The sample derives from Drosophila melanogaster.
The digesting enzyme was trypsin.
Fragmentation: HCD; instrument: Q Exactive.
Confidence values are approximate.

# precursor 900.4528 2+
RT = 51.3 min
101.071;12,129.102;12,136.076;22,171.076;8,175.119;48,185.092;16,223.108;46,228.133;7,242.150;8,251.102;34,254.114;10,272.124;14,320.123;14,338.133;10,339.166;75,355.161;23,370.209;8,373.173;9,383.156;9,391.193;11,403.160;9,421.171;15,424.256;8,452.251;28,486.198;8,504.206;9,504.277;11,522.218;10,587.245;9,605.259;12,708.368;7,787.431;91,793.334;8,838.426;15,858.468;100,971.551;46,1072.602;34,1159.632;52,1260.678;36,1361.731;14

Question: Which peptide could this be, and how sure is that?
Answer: SYSTTTSTIAPSVITDR - confident

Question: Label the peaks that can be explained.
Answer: 136.076 (Imm-Y); 175.119 (y1); 185.092 (PS internal); 223.108 (a2); 251.102 (b2); 320.123 (b3-H2O); 338.133 (b3); 391.193 (y3); 421.171 (b4-H2O); 504.277 (y4); 522.218 (b5-H2O); 787.431 (y7); 858.468 (y8); 971.551 (y9); 1072.602 (y10); 1159.632 (y11); 1260.678 (y12); 1361.731 (y13)